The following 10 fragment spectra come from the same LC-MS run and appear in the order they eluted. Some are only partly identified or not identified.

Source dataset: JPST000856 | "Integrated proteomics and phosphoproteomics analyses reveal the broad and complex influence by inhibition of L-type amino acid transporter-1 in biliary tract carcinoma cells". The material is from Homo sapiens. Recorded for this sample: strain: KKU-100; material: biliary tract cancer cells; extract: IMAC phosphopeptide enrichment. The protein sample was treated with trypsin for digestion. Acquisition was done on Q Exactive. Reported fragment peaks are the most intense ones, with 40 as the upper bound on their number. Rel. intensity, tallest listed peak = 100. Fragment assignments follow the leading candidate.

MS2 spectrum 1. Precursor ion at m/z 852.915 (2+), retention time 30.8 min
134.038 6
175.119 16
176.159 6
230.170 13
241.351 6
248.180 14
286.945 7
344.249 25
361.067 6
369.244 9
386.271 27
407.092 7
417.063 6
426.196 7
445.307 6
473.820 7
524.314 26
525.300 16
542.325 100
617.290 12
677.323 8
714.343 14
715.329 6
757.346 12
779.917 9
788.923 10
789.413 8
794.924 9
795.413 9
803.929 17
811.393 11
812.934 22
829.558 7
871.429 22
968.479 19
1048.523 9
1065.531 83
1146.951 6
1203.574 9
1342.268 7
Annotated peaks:
ion	m/z
y1+	175.119
cleaved tag	230.170
b1+	386.271
internal PPSGS	426.196
a2+	445.307
b3-H3PO4+	542.325
y7+	677.323
y8-NH3+	757.346
parent-H3PO4++	803.929
y9+	871.429
y10+	968.479
y11+	1065.531
Rank 1: [TMT6plex]-RSS[Phospho]PPPPPSGSSSR, 0.90
Molecular formula: C65[13C]4H115N21[15N]O26P; Theoretical neutral mass: 1703.8195 Da; Source protein: Zinc finger protein 318 (ZNF318, Q5VUA4); Protein's organism: Homo sapiens; Observed mass: 1703.815 Da

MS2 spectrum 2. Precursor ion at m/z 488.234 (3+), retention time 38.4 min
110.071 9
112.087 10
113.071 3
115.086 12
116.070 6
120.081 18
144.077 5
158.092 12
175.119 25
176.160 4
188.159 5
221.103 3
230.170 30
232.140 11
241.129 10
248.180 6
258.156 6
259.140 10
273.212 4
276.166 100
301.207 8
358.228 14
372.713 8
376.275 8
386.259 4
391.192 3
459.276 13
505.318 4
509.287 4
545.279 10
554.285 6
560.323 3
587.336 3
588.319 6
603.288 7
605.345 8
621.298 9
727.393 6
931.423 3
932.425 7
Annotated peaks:
ion	m/z
R-NH3 immonium	112.087
F immonium	120.081
y1-NH3+	158.092
y1+	175.119
cleaved tag	230.170
y2-H2O+	258.156
y2-NH3+	259.140
a1+	273.212
y2+	276.166
b1+	301.207
b2+	358.228
b5++	372.713
y3+	391.192
a3+	459.276
b8-H3PO4++	545.279
a4+	560.323
b4+	588.319
y5-H3PO4+	621.298
b5-NH3+	727.393
Rank 1: [TMT6plex]-AGETRFT[Phospho]DTR, 0.99
Molecular formula: C55[13C]4H97N17[15N]O23P; Theoretical neutral mass: 1461.6816 Da; Source protein: Elongation factor 2 (EEF2, P13639); Protein's organism: Homo sapiens; Observed mass: 1461.680 Da

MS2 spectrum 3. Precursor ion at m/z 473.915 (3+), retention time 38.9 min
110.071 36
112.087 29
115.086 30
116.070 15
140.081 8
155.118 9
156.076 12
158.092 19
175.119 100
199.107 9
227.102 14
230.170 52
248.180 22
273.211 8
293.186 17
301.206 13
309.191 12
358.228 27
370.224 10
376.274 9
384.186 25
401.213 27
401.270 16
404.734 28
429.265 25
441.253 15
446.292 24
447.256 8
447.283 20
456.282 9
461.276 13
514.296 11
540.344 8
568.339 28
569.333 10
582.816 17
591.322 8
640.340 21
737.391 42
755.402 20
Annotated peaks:
ion	m/z
R-NH3 immonium	112.087
y1-NH3+	158.092
y1+	175.119
internal PE-CO	199.107
internal PE	227.102
cleaved tag	230.170
a1+	273.211
b4++	293.186
b1+	301.206
b2+	358.228
b6++	370.224
y3-NH3+	384.186
y3+	401.213
a3+	401.270
b7-H3PO4++	404.734
b3+	429.265
parent-H3PO4+++	441.253
b8-H3PO4++	461.276
y4+	514.296
b4-NH3+	568.339
y6-H3PO4+	640.340
y7-H3PO4+	737.391
Rank 1: [TMT6plex]-AGARPGS[Phospho]LPER, 0.99
Molecular formula: C54[13C]4H100N18[15N]O20P; Theoretical neutral mass: 1418.7234 Da; Source protein: Kinesin-like protein KIF7 (KIF7, Q2M1P5); Protein's organism: Homo sapiens; Observed mass: 1418.723 Da

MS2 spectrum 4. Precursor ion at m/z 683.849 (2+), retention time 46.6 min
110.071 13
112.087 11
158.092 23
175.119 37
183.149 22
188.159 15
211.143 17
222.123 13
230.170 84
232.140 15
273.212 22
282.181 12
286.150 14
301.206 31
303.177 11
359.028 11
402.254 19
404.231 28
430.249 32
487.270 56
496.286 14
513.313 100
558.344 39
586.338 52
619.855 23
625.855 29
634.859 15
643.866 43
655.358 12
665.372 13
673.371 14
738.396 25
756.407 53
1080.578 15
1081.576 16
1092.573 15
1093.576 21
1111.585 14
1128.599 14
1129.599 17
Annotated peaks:
ion	m/z
R-NH3 immonium	112.087
y1-NH3+	158.092
y1+	175.119
internal PL-CO	183.149
internal PL	211.143
cleaved tag	230.170
y2+	232.140
a1+	273.212
internal PLA	282.181
y3-NH3+	286.150
b1+	301.206
y3+	303.177
a2+	402.254
b2+	430.249
b3+	487.270
y5-NH3+	496.286
y5+	513.313
a4+	558.344
b4+	586.338
parent-H3PO4++	634.859
b5-H2O+	655.358
b5+	673.371
b6-H3PO4+	756.407
Rank 1: [TMT6plex]-AEGVST[Phospho]PLAGR, 0.95
Molecular formula: C52[13C]4H97N15[15N]O21P; Theoretical neutral mass: 1365.6856 Da; Source protein: Protein PML (PML, P29590); Protein's organism: Homo sapiens; Observed mass: 1365.683 Da

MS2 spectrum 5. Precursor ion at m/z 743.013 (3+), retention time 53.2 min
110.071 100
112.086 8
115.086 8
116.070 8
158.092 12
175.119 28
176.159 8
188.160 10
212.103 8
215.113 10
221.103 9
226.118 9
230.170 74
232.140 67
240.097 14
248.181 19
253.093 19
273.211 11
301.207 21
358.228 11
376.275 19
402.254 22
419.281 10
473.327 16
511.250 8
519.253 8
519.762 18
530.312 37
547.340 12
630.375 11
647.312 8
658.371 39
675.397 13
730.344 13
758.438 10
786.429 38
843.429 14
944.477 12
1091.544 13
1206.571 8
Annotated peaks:
ion	m/z
H immonium	110.071
R-NH3 immonium	112.086
y1-NH3+	158.092
y1+	175.119
y2-NH3+	215.113
cleaved tag	230.170
y2+	232.140
internal HD	253.093
a1+	273.211
b1+	301.207
b2+	402.254
b7-NH3++	511.250
y5+	519.253
b7++	519.762
b3+	530.312
a4+	630.375
y6+	647.312
b4+	658.371
y7-H3PO4+	730.344
a5+	758.438
b5+	786.429
y8-H3PO4+	843.429
y9-H3PO4+	944.477
y10-H3PO4+	1091.544
y11-H3PO4+	1206.571
Rank 1: [TMT6plex]-ATQQQHDFTLT[Phospho]QTADGR, 0.98
Molecular formula: C87[13C]4H145N27[15N]O35P; Theoretical neutral mass: 2226.0269 Da; Source protein: DNA-dependent protein kinase catalytic subunit (PRKDC, P78527); Protein's organism: Homo sapiens; Observed mass: 2226.017 Da

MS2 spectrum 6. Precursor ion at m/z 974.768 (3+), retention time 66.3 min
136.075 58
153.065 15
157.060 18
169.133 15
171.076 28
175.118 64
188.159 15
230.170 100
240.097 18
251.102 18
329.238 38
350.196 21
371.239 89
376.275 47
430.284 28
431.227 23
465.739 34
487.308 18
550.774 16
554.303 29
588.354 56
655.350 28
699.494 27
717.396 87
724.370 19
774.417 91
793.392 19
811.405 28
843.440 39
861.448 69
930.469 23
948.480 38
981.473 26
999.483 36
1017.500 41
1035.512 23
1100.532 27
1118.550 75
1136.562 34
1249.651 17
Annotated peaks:
ion	m/z
Y immonium	136.075
y1+	175.118
cleaved tag	230.170
b1+	329.238
y3+	371.239
b2+	430.284
b3+	487.308
y6-H3PO4+	554.303
b4+	588.354
y7-H3PO4+	655.350
b5+	717.396
b6+	774.417
b7-H2O+	843.440
b7+	861.448
b8-H2O+	930.469
b8+	948.480
b9-H2O+	1017.500
b9+	1035.512
b10-H2O+	1118.550
b10+	1136.562
b11+	1249.651
Rank 1: [TMT6plex]-VTGTEGSSSTLVDYTSTSS[Phospho]TGGS[Phospho]PVR, 0.30; or [TMT6plex]-VTGTEGSSSTLVDYTSTS[Phospho]STGGS[Phospho]PVR, 0.25; or [TMT6plex]-VTGTEGSSSTLVDYTST[Phospho]SSTGGS[Phospho]PVR, 0.20; or [TMT6plex]-VTGTEGSSSTLVDYTS[Phospho]TSSTGGS[Phospho]PVR, 0.15
Localization is not certain.
Source protein: E3 ubiquitin-protein ligase RBBP6 (RBBP6, Q7Z6E9); Protein's organism: Homo sapiens; Observed mass: 2921.282 Da

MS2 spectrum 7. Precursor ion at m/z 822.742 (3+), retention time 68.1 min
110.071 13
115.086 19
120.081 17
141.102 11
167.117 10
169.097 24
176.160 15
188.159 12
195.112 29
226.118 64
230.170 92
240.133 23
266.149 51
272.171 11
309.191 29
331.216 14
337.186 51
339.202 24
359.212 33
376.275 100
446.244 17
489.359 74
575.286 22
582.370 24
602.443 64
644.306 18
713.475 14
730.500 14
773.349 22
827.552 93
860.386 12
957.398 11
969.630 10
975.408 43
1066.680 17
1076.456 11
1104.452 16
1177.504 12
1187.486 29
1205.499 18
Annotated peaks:
ion	m/z
internal PA-CO	141.102
internal PP-CO	167.117
internal PA	169.097
internal PP	195.112
internal PQ	226.118
cleaved tag	230.170
internal PAA	240.133
internal PPA	266.149
a1+	331.216
internal PPAA	337.186
internal PQL	339.202
b1+	359.212
y1+	376.275
b2+	446.244
y2+	489.359
b3+	575.286
y9++	582.370
y3+	602.443
b4-H3PO4+	644.306
y4-NH3+	713.475
y4+	730.500
b5-H3PO4+	773.349
y5+	827.552
b6-H3PO4+	860.386
y7+	969.630
b7-H3PO4+	975.408
y8+	1066.680
b8-H3PO4+	1104.452
b9-H3PO4+	1205.499
Rank 1: [TMT6plex]-ESES[Phospho]ESDETPPAAPQLIK[TMT6plex], 0.75; or [TMT6plex]-ESESES[Phospho]DETPPAAPQLIK[TMT6plex], 0.20
Localization is not certain.
Source protein: H/ACA ribonucleoprotein complex subunit DKC1 (DKC1, O60832); Protein's organism: Homo sapiens; Observed mass: 2465.204 Da

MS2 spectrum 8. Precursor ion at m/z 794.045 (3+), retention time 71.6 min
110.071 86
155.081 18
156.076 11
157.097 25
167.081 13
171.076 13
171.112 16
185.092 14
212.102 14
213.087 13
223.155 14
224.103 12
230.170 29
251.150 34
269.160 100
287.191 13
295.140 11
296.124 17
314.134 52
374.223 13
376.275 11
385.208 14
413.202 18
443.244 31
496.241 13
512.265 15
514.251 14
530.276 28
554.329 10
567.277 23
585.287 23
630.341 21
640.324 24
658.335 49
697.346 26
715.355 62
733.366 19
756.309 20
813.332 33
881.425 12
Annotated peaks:
ion	m/z
H immonium	110.071
internal GP	155.081
internal PS-CO	157.097
internal PS-H2O	167.081
internal PS	185.092
cleaved tag	230.170
y2-H2O+	251.150
y2+	269.160
b1+	287.191
internal PTD-H2O	296.124
internal PTD	314.134
b2+	374.223
internal PTDV	413.202
b3-H3PO4+	443.244
internal PTDVT	514.251
b4-H3PO4+	530.276
y5+	554.329
internal PTDVTA	585.287
b5-H3PO4+	658.335
b6-H3PO4+	715.355
b5+	756.309
b6+	813.332
Rank 1: [TMT6plex]-GSS[Phospho]SQGPSQTSTPTDVTAIHL, 0.65; or [TMT6plex]-GSSS[Phospho]QGPSQTSTPTDVTAIHL, 0.20
Localization is not certain.
Source protein: G1/S-specific cyclin-D3 (CCND3, P30281); Protein's organism: Homo sapiens; Observed mass: 2379.113 Da

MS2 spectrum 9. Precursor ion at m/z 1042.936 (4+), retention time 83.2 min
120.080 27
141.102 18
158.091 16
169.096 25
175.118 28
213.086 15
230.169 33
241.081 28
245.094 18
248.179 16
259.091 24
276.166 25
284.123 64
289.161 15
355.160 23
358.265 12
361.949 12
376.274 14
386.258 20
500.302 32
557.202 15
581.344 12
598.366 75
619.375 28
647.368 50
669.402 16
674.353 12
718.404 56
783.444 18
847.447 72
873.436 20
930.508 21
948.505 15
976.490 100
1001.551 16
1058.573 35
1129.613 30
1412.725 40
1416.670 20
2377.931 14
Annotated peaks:
ion	m/z
F immonium	120.080
internal AP-CO	141.102
y1-NH3+	158.091
internal AP	169.096
y1+	175.118
cleaved tag	230.169
internal EE-H2O	241.081
internal PM[Oxidation]	245.094
internal EE	259.091
internal PAD	284.123
y2+	289.161
internal APAD	355.160
a2+	358.265
b2+	386.258
b3+	500.302
y5-NH3+	581.344
y5+	598.366
a4+	619.375
b4+	647.368
y6+	669.402
b5+	718.404
y7+	783.444
b6+	847.447
y8+	930.508
b7+	976.490
y9+	1001.551
y10+	1058.573
y11+	1129.613
y14+	1412.725
Rank 1: [TMT6plex]-GVNFAEEPM[Oxidation]QS[Phospho]DS[Phospho]EDGEEEEAAPADAGAFNAPVINR, 0.90
Molecular formula: C165[13C]4H257N44[15N]O72P2S; Theoretical neutral mass: 4167.7133 Da; Source protein: cAMP-dependent protein kinase type II-beta regulatory subunit (PRKAR2B, P31323); Protein's organism: Homo sapiens; Observed mass: 4167.715 Da

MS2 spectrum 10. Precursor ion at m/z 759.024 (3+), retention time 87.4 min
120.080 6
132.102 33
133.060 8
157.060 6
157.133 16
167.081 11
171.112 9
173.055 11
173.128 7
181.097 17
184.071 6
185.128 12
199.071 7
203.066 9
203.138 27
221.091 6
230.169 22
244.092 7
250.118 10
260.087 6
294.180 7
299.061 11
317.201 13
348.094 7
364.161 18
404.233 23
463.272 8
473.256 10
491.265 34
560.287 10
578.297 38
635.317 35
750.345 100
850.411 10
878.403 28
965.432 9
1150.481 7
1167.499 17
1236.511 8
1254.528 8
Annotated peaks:
ion	m/z
y1+	132.102
internal GD	173.055
y2-H2O+	185.128
internal SD	203.066
y2+	203.138
cleaved tag	230.169
internal DQ	244.092
internal SGD	260.087
b1+	317.201
b2+	404.233
a3+	463.272
b3-H2O+	473.256
b3+	491.265
b4-H2O+	560.287
b4+	578.297
b5+	635.317
b6+	750.345
a7+	850.411
b7+	878.403
b8+	965.432
b10+	1167.499
b11-H2O+	1236.511
b11+	1254.528
Rank 1: [TMT6plex]-SSSSGDQSSDSLNS[Phospho]PTLLAL, 0.85; or [TMT6plex]-SSSSGDQSSDSLNSPT[Phospho]LLAL, 0.15
Localization is not certain.
Molecular formula: C87[13C]4H153N23[15N]O41P; Theoretical neutral mass: 2274.0467 Da; Source protein: Fos-related antigen 2 (FOSL2, P15408); Protein's organism: Homo sapiens; Observed mass: 2274.050 Da